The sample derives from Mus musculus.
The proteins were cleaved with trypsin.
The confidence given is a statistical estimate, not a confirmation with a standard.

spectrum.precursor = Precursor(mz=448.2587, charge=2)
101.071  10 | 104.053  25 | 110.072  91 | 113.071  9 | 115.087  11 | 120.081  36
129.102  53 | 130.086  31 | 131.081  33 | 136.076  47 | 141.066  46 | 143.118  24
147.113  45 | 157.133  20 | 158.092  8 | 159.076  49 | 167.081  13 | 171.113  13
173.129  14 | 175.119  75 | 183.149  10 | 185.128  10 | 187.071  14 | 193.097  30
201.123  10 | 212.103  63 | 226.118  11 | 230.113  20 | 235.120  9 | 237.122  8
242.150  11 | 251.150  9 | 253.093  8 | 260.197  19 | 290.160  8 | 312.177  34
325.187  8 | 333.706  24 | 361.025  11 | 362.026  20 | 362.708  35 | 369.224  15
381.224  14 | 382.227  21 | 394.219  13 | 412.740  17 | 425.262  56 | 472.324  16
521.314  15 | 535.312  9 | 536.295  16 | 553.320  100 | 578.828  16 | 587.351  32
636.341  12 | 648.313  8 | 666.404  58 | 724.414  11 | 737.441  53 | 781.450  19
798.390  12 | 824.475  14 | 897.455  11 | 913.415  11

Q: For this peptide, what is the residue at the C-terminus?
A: R = arginine.

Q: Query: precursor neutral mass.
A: Neutral mass = 2 × (m/z − 1.00728) = 894.503 Da.

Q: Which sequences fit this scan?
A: ASALQIHR
Match confidence: confident

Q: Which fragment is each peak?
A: 101.071 is imm Q, 110.072 is imm H, 131.081 is a2, 141.066 is b2-H2O, 157.133 is internal-AL-CO, 158.092 is y1-NH3, 159.076 is b2, 175.119 is y1, 185.128 is internal-AL, 212.103 is b3-H2O, 230.113 is b3, 242.150 is internal-LQ, 251.150 is internal-IH, 312.177 is y2, 325.187 is b4-H2O, 333.706 is y5^2, 369.224 is y6^2, 412.740 is y7^2, 425.262 is y3, 535.312 is y4-H2O, 536.295 is y4-NH3, 553.320 is y4, 666.404 is y5, 737.441 is y6, 824.475 is y7

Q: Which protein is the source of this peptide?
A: Ectonucleoside triphosphate diphosphohydrolase 2 (Entpd2, O55026), residues 254 to 261.

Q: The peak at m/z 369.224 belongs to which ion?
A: m/z 369.224 is due to y6^2, that is, the last 6 residues (ALQIHR), charge 2+.

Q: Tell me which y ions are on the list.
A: y1, y2, y3, y4, y5, y6 and y7.

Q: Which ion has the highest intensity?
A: mz=553.320; ion=y4; description=the last 4 residues (QIHR), charge 1+